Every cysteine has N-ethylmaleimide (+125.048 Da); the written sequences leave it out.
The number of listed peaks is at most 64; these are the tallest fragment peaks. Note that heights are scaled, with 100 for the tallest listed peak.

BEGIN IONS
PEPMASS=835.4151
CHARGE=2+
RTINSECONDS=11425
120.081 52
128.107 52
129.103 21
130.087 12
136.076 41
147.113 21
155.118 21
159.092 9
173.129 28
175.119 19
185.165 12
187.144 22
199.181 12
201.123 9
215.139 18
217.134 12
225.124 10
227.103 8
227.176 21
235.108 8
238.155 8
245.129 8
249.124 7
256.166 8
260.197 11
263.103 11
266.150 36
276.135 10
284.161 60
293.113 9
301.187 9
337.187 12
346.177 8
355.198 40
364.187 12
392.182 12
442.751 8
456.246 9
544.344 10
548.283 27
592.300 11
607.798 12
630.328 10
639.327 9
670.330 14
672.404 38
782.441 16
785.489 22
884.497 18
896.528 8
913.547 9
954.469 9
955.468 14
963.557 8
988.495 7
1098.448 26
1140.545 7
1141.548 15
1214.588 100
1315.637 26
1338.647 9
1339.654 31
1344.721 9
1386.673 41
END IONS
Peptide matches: {"[Acetyl]-LQATPECLVSWQK": "80%"}
Labelled peaks: 128.11 -> a1, 129.10 -> y1-H2O, 130.09 -> y1-NH3, 147.11 -> y1, 159.09 -> immonium W, 227.10 -> int(PE), 256.17 -> a2, 266.15 -> b2-H2O, 284.16 -> b2, 337.19 -> b3-H2O, 355.20 -> b3, 456.25 -> b4, 548.28 -> y4, 607.80 -> y9^2, 630.33 -> y5-NH3, 988.50 -> y7, 1214.59 -> y9, 1315.64 -> y10, 1386.67 -> y11

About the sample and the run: The biological material was derived from Drosophila melanogaster. Sample details: strain: S2R+; material: cells; genotype: control knockdown (lacZ dsRNA). The digestion used trypsin. Mass spectrometer Q Exactive Plus, fragmentation HCD.